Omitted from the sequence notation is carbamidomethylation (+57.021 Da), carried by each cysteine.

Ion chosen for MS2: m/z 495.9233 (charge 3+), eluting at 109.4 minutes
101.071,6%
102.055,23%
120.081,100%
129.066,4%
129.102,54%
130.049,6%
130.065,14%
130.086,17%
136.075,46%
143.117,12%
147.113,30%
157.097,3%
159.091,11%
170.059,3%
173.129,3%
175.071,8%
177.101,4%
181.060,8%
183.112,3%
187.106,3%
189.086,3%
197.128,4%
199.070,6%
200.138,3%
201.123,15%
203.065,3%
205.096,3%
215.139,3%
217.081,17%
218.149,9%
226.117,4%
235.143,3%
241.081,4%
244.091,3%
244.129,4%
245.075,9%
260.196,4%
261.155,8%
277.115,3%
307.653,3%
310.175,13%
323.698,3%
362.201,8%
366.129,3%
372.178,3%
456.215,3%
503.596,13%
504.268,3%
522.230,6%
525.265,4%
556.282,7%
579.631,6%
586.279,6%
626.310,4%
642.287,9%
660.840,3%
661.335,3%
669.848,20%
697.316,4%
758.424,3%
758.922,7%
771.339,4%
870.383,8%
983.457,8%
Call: FGGLKLEDTYTNK (prob. 99%)
Modifications: none
Monoisotopic mass: 1484.7511 Da
Intensity explained: 63%
Bonds covered: 10 of 12
Taxon: Homo sapiens
Order taken from the database: G3-L4, E7-D8
Interpreted peaks: 147.113 -> y(1), 261.155 -> y(2), 362.201 -> y(3), 525.265 -> y(4), 626.310 -> y(5), 870.383 -> y(7), 983.457 -> y(8), 556.282 -> y(9)^2+, 669.848 -> y(12)^2+, 205.096 -> b(2), 129.102 -> y(1)-H2O, 130.086 -> y(1)-NH3, 244.129 -> y(2)-NH3, 660.840 -> y(12)-H2O^2+, 177.101 -> a(2), 189.086 -> int(DT-CO), 199.070 -> int(DT-H2O), 217.081 -> int(DT), 245.075 -> int(ED), 102.055 -> immonium E, 120.081 -> immonium F, 136.075 -> immonium Y, 661.335 -> y(12)-H2O^2+ 13C

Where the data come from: Taxon: Homo sapiens. Recorded for this sample: material: colorectal tissue, microdissected cells (FFPE); clinical group: normal mucosa. Fragmentation technique: HCD.